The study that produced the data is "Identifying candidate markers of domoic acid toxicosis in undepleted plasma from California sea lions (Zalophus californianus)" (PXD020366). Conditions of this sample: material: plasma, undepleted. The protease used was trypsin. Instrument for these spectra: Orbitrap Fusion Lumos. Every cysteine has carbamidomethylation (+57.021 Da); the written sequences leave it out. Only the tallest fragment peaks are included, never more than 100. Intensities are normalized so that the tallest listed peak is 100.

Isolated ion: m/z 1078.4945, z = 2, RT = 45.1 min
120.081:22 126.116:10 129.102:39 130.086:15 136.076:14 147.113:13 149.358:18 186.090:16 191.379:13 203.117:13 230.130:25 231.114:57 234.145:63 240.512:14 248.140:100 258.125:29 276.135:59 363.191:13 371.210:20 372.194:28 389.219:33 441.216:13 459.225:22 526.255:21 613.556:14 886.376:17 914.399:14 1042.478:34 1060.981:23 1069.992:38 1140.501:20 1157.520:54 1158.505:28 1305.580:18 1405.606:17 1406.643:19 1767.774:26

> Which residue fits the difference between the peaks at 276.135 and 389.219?
The difference is 113.084, which corresponds to leucine or isoleucine (L/I), residue mass 113.084.

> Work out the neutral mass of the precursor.
Neutral mass = 2 × (m/z − 1.00728) = 2154.974 Da.

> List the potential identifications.
QFLSSSTTFN[Deamidated]RGDSTYESK
Match confidence: 90%
Other contenders: QFLSSSTTFNR[Deamidated]GDSTYESK (10%)

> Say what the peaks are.
248.140 (a2+); 234.145 (y2+); 276.135 (b2+); 1157.520 (y10+); 129.102 (y1-H2O+); 1069.992 (prec-NH3++); 1042.478 (y9+); 389.219 (b3+); 258.125 (b2-H2O+); 372.194 (b3-NH3+); 1767.774 (y16+); 120.081 (imm F); 459.225 (b4-NH3+); 526.255 (y4+); 1140.501 (y10-NH3+); 371.210 (b3-H2O+); 886.376 (y8+); 1405.606 (y12+); 130.086 (y1-NH3+); 136.076 (imm Y); 147.113 (y1+); 363.191 (y3+)

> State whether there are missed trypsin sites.
1 missed: after R11.

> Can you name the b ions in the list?
b2 and b3.